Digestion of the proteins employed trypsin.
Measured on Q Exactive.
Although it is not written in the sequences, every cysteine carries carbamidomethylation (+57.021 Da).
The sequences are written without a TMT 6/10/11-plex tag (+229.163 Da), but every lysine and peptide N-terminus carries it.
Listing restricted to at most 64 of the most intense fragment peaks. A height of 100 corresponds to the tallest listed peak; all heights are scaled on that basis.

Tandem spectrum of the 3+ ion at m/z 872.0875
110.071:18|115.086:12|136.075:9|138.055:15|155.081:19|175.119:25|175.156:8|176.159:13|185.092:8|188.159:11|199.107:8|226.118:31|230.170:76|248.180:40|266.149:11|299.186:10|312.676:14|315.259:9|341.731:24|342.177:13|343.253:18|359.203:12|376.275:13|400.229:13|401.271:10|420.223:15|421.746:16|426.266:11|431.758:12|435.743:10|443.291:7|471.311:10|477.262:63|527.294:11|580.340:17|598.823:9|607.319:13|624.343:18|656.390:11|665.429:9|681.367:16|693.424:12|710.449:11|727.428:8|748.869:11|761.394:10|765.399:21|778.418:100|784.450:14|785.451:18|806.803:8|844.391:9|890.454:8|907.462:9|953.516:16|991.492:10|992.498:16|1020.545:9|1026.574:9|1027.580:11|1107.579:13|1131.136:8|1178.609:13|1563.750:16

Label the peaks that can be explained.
{"int. PG": 155.081, "y1": 175.119, "int. PS": 185.092, "int. PQ": 226.118, "cleaved tag": 230.170, "int. PPA": 266.149, "b4++": 299.186, "y6++": 312.676, "y3-NH3": 342.177, "y3": 359.203, "int. PGPPA": 420.223, "b2-NH3": 426.266, "b6++": 435.743, "b2": 443.291, "b7-H3PO4++": 477.262, "y5": 527.294, "b4-NH3": 580.340, "y6-NH3": 607.319, "y6": 624.343, "y7": 681.367, "b5-NH3": 693.424, "b5": 710.449, "b12-H3PO4++": 748.869, "y8-NH3": 761.394, "y8": 778.418, "y9": 907.462, "b7-H3PO4": 953.516, "y10": 1020.545, "y11": 1107.579, "y12": 1178.609, "y15": 1563.750}

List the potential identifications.
GRPGLCT[Phospho]PQCASLEPGPPAPSR (0.99)

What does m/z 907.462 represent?
The ion y9 accounts for m/z 907.462: the last 9 residues (EPGPPAPSR), charge 1+.

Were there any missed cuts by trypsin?
None present.

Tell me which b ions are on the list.
b2, b4, b5 and b6.

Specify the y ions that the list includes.
y1, y3, y5, y6, y7, y8, y9, y10, y11, y12 and y15.